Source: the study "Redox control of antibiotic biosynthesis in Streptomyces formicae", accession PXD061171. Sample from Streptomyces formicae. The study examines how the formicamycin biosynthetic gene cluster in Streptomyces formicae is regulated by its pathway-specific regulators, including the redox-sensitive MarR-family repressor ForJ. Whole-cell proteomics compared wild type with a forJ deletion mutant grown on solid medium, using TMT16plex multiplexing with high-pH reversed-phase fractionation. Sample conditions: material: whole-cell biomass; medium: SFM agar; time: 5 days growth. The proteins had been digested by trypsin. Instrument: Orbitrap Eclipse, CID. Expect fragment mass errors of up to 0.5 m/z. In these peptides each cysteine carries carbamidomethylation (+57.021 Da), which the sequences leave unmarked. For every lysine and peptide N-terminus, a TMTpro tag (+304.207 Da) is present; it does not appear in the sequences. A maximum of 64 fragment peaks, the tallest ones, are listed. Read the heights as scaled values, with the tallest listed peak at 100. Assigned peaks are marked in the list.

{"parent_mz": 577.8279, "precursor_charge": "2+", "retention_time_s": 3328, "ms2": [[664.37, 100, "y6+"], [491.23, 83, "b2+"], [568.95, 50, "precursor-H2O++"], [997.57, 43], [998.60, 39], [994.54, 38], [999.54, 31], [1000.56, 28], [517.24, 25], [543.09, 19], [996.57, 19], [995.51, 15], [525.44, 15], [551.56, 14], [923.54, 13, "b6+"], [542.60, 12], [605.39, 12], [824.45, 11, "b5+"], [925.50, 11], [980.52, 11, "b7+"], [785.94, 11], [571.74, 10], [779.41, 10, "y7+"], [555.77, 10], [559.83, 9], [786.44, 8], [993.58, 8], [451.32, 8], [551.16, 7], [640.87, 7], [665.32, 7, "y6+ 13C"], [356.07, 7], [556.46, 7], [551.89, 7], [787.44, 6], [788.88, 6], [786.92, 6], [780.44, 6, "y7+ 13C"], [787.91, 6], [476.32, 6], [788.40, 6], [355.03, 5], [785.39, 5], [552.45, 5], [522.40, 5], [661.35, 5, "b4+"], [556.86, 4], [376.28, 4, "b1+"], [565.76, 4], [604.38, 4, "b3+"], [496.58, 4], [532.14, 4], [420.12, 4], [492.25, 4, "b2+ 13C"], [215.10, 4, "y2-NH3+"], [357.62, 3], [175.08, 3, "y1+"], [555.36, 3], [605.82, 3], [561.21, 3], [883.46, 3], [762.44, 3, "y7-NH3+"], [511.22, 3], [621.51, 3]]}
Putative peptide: ADLGYVGR
P(correct): 0.99
Mods: only the fixed ones
Formula: C45[13C]7H84N12[15N]2O15
Theoretical neutral mass: 1153.6416 Da
Precursor error: -0.3 ppm
Explained intensity: 38%
Bonds covered: 7 of 7
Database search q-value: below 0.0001
Precursor neutral mass: 1153.641 Da